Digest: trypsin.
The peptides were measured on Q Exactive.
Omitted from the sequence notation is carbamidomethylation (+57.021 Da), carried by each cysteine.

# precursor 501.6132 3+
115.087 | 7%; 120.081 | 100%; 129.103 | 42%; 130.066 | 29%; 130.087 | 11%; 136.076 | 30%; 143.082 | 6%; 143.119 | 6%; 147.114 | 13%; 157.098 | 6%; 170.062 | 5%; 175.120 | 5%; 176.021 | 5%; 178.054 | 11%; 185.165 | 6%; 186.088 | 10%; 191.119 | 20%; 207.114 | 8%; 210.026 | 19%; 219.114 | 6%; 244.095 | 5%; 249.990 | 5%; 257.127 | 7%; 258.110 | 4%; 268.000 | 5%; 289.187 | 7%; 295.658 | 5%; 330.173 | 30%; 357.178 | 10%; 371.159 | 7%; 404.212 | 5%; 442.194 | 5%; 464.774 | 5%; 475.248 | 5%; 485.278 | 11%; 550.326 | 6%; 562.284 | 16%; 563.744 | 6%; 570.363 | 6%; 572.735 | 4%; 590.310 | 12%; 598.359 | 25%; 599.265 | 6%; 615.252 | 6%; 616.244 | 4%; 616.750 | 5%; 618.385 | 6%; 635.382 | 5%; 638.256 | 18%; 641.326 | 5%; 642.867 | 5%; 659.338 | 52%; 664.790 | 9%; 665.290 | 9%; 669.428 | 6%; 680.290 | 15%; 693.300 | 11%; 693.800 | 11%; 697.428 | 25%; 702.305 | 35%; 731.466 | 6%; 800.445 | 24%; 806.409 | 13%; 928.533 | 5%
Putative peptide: KIDQLVFPSADAAK
Match confidence: very strong, 99%
Also possible: -
Chemical formula: C68H111N17O21
Monoisotopic mass: 1501.8140 Da
Explained intensity: 49%
Cleavages seen: 9 of 13
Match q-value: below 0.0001
Neutral mass: 1501.818 Da
Peak annotations:
120.081 F immonium
659.338 y7
129.103 y1-H2O
330.173 y7 2+
598.359 b5
697.428 b6
562.284 y6
147.114 y1
806.409 y8
485.278 b4
130.087 y1-NH3
357.178 IDQ internal
289.187 y3
371.159 PSAD internal
669.428 a6
570.363 a5
404.212 y4
475.248 y5
641.326 y7-H2O
442.194 PSADA internal
258.110 ADA internal